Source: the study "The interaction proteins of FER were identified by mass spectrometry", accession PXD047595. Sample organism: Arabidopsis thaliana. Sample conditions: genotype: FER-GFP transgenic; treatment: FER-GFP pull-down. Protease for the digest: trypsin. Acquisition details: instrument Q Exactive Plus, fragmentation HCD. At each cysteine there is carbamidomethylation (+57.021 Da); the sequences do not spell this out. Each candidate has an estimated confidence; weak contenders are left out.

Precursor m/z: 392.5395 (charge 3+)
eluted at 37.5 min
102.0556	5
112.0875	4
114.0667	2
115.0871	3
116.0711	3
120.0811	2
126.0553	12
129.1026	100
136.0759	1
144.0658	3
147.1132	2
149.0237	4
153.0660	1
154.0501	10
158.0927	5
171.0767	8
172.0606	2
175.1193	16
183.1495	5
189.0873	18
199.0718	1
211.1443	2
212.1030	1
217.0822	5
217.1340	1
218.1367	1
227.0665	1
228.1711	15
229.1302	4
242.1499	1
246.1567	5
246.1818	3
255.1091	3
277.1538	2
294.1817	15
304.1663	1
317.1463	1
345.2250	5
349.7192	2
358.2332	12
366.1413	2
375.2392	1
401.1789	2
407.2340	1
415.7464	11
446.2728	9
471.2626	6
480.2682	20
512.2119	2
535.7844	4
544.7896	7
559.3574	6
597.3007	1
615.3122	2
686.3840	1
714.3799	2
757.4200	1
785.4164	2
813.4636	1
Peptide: SEEDRLTVAR (prob. 99%)
Modified residues: none; Elemental formula: C47H82N16O19; Bonds covered: 9 of 9; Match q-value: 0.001; Protein's organism: Arabidopsis thaliana; Precursor neutral mass: 1174.597 Da; Cleavage: one end was not made by the enzyme; Order not shown by the fragments: none
Assignments:
m/z 102.0556: Imm-E
m/z 112.0875: Imm-R-NH3
m/z 158.0927: y_1-NH3+
m/z 175.1193: y_1+
m/z 189.0873: a_2+
m/z 199.0718: b_2-H2O+
m/z 217.0822: b_2+
m/z 229.1302: y_2-NH3+
m/z 246.1567: y_2+
m/z 345.2250: y_3+
m/z 349.7192: y_6-NH3++
m/z 358.2332: y_6++
m/z 401.1789: int. EDR
m/z 407.2340: y_7-NH3++
m/z 415.7464: y_7++
m/z 446.2728: y_4+
m/z 471.2626: y_8-H2O++
m/z 480.2682: y_8++
m/z 535.7844: y_9-H2O++
m/z 544.7896: y_9++
m/z 559.3574: y_5+
m/z 813.4636: y_7-NH3+